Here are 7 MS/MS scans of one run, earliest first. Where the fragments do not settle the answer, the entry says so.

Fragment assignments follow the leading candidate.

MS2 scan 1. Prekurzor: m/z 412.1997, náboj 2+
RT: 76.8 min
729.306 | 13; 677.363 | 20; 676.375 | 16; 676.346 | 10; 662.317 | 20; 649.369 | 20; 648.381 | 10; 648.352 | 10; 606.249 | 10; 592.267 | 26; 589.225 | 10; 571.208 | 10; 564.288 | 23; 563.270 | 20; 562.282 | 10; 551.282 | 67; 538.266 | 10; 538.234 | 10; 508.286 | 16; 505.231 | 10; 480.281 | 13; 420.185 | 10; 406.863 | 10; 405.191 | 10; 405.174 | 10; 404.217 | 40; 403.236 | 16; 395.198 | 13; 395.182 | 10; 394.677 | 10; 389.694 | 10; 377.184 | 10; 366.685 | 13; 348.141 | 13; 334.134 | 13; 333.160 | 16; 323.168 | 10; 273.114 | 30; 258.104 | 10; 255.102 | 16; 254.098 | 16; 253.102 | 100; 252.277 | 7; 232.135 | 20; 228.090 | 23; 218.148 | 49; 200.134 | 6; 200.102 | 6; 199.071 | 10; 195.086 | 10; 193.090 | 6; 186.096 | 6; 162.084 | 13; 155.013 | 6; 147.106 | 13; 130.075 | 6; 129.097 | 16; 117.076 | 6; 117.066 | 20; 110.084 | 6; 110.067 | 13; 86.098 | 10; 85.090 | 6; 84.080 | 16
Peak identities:
551.28 y5
218.15 y2
404.22 y4
273.11 b2
117.07 a1
662.32 y6-NH3
84.08 K-NH3 immonium
255.10 b2-H2O
334.13 internal FAD
258.10 internal ADA
405.17 internal FADA
420.19 b3
589.23 b5-NH3
606.25 b5
Proposed peptide: [Carbamidomethyl]-SQFADAK (confidence 0.55)

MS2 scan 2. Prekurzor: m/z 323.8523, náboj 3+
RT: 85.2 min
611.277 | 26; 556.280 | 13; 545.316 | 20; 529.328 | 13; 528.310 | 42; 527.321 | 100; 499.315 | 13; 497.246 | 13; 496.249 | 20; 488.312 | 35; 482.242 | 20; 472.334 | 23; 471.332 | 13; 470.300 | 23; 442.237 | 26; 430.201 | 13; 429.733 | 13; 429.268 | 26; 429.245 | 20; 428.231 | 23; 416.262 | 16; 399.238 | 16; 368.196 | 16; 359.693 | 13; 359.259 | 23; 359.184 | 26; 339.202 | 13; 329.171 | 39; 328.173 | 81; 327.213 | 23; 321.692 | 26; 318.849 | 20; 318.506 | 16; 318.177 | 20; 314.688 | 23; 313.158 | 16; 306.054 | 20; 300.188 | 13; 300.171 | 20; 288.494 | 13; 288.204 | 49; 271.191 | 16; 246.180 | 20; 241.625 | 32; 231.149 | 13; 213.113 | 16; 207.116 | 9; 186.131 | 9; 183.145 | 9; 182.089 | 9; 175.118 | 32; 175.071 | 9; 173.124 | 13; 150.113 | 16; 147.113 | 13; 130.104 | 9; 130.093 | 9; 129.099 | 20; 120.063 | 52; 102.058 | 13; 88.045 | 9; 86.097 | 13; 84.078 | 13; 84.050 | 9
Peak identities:
527.32 y5-H2O
328.17 b2
528.31 y5-NH3
329.17 b2 isotope
488.31 y4
241.63 b4++
321.69 y6++
611.28 b5
359.26 y3
470.30 y4-H2O
129.10 y1-H2O
246.18 y2
300.17 a2
318.18 precursor-NH3+++
482.24 b4
545.32 y5
213.11 b3++
318.51 precursor-NH3+++ isotope
84.08 K-NH3 immonium
86.10 L/I immonium
147.11 y1
186.13 a1
Proposed peptide: [Carbamidomethyl]-RNPGELVK (confidence 0.70)

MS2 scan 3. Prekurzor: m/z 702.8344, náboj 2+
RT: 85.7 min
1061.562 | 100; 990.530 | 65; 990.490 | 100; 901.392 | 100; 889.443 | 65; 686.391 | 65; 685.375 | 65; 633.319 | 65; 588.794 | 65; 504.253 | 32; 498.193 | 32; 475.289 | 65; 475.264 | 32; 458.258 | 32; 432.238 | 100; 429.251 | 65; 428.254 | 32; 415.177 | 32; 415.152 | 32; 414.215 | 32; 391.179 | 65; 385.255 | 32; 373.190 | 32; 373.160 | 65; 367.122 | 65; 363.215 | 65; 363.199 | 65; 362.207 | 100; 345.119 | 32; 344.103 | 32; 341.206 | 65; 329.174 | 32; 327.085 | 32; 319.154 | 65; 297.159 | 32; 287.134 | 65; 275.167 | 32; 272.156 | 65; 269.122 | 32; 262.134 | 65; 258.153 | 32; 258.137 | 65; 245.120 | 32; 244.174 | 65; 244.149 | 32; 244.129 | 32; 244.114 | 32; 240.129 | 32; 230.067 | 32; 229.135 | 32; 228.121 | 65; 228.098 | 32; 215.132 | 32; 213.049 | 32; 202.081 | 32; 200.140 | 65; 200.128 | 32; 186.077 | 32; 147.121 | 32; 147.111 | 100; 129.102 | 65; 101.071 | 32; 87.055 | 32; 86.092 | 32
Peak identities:
147.11 y1
901.39 b8
990.49 y8
1061.56 y9
129.10 y1-H2O
262.13 y2
287.13 internal NAT
373.16 y3-H2O
391.18 y3
633.32 y5
889.44 y7
87.06 a1
202.08 a2
213.05 b2-NH3
230.07 b2
244.13 y2-H2O
245.12 y2-NH3
269.12 internal NAT-H2O
327.09 b3-NH3
344.10 b3
415.15 b4
498.19 b5-H2O
504.25 y4
Proposed peptide: NDNATK[Carbamidomethyl]AELEDK (confidence 0.50); or NDNATKAE[Carbamidomethyl]LEDK (confidence 0.25)
The peaks do not settle the modification site.

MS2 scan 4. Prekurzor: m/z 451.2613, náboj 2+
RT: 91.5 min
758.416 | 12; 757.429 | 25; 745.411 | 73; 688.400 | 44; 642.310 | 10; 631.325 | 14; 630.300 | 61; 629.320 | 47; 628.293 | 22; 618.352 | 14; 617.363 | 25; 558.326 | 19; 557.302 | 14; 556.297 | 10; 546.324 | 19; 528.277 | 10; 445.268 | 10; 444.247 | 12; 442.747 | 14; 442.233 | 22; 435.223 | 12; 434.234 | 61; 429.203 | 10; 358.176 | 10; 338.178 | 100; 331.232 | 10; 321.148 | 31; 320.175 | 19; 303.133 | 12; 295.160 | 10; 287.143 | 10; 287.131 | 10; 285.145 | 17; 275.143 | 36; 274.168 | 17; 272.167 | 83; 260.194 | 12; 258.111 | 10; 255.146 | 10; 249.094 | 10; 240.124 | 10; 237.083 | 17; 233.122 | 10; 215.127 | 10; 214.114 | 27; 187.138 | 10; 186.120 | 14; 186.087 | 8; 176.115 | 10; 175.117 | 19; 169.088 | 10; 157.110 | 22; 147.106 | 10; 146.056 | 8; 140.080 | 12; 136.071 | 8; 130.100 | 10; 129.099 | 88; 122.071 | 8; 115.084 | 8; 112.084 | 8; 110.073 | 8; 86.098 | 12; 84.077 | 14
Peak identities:
338.18 b4-H2O
129.10 a1
745.41 y8
688.40 y7
214.11 b2
617.36 y6
442.23 precursor-H2O++
546.32 y5
285.15 b3
84.08 K-NH3 immonium
186.12 a2
442.75 precursor-NH3++
86.10 L/I immonium
260.19 y2
130.10 a1 isotope
147.11 y1
287.13 internal ATN
331.23 y3
445.27 y4
642.31 b7
Proposed peptide: [Carbamidomethyl]-VGAATNALK (confidence 0.85)
Modified residues: carbamidomethylation on the N-terminus
Intensity explained: 41%

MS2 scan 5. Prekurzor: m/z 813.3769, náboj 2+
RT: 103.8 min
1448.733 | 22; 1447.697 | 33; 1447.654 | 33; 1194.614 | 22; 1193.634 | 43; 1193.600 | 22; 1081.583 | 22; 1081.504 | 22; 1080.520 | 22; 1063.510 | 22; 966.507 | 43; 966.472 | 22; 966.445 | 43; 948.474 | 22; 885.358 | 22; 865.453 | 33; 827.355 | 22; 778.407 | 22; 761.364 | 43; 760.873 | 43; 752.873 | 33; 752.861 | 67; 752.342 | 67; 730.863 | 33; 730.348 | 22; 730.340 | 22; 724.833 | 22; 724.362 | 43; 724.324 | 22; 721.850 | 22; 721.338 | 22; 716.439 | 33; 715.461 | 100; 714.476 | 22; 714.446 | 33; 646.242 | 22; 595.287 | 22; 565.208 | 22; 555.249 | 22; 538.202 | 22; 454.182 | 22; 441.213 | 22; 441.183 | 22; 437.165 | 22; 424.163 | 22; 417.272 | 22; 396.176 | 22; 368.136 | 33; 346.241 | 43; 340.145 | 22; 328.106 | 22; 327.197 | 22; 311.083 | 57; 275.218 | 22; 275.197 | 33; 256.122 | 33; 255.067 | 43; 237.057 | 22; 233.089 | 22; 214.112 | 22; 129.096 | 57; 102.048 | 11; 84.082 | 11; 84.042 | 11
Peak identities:
346.24 y3
761.36 y7-NH3
966.51 y9
1193.63 y11
865.45 y8
275.22 y2
417.27 y4
778.41 y7
948.47 y9-H2O
1063.51 y10-NH3
1080.52 y10
84.04 E-H2O immonium
84.08 K-NH3 immonium
Proposed peptide: [Carbamidomethyl]-MEDLNTSTMEAAKK (confidence 0.60); or MED[Carbamidomethyl]LNTSTMEAAKK (confidence 0.05); or ME[Carbamidomethyl]DLNTSTMEAAKK (confidence 0.05)
The peaks do not settle the modification site.

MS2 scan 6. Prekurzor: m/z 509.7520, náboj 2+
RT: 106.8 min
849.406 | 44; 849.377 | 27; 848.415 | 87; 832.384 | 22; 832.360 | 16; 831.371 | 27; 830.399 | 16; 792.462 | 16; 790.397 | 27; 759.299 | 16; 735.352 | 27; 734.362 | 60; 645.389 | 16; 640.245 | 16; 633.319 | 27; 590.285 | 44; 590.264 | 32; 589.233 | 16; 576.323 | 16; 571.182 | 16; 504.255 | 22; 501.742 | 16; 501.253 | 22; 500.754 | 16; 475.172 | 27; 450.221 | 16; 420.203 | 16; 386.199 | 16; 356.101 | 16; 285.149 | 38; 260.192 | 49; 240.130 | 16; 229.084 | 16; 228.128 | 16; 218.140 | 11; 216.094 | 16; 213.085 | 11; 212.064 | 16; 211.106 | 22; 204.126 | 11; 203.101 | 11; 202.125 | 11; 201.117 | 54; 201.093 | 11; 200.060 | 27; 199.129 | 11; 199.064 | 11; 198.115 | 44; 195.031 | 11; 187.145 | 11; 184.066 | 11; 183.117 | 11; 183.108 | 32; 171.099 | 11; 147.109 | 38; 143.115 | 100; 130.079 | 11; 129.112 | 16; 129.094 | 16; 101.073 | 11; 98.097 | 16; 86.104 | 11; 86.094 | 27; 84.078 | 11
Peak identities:
143.12 a1
260.19 y2
147.11 y1
285.15 b2
86.09 L/I immonium
831.37 y7-NH3
504.26 y4
832.38 y7-NH3 isotope
386.20 b3
500.75 precursor-H2O++
759.30 b6
84.08 K-NH3 immonium
Proposed peptide: [Carbamidomethyl]-INTEEDIK (confidence 0.70)

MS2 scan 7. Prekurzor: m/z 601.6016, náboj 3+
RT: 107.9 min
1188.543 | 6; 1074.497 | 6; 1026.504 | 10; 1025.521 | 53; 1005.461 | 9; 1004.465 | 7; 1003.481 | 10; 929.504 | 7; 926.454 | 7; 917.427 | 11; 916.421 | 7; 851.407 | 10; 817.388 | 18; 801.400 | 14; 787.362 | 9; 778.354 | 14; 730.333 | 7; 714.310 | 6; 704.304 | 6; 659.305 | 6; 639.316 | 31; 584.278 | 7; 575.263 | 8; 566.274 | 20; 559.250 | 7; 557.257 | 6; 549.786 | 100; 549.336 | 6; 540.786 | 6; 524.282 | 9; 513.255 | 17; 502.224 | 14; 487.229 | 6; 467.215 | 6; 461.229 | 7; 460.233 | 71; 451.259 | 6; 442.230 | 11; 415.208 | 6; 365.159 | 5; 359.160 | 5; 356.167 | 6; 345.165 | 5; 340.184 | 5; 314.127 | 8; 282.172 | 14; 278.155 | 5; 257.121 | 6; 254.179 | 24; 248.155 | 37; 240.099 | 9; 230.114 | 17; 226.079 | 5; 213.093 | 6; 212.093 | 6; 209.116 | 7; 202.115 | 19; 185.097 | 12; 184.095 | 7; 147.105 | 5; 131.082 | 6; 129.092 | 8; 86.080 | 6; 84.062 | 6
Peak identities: no assignments
Proposed peptide: unknown

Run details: Sample conditions: organism: Helicobacter pylori. Proteins were digested with trypsin.